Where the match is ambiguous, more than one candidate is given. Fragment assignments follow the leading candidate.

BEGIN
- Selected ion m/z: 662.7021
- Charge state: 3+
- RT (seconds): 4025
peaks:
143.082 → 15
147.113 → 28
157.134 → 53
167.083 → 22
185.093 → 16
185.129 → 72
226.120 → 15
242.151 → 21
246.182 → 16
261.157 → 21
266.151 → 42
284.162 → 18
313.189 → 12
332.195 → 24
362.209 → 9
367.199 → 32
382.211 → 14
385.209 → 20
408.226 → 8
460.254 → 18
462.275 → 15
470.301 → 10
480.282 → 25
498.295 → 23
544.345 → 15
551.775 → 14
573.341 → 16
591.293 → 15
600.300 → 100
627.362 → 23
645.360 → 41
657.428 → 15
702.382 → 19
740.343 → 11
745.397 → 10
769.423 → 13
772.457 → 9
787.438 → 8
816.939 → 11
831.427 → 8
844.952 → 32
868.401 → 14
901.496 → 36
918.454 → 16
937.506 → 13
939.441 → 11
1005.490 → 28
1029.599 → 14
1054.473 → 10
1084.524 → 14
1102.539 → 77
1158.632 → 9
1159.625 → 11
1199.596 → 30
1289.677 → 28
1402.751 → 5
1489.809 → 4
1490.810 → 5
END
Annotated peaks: 147.11 [y1], 157.13 [a2], 185.13 [b2], 242.15 [internal AIG], 246.18 [y2], 313.19 [internal AIGA], 470.30 [y4-NH3], 544.35 [y5], 657.43 [y6], 745.40 [y13²⁺], 772.46 [y7], 844.95 [y16²⁺], 901.50 [y8], 1029.60 [y9], 1158.63 [y10], 1159.63 [y10 M+1], 1289.68 [y11], 1402.75 [y12], 1489.81 [y13], 1490.81 [y13 M+1]
Putative peptide: IAIGAASIMEKEDIGQIVK (0.99)
Formula: C87H152N22O28S; Monoisotopic mass: 1985.0867 Da; Backbone bonds with an ion: 13 of 18; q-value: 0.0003; From protein: Endonuclease ALBA3 (ALBA3, Q8IJX8); Measured neutral mass: 1985.084 Da

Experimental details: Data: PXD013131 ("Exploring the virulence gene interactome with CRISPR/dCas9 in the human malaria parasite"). Origin (species): Plasmodium falciparum 3D7. Sample details: strain: 3D7. Enzyme used for proteolysis: trypsin. Peptides were fragmented with HCD and the spectra were recorded on Q Exactive HF-X.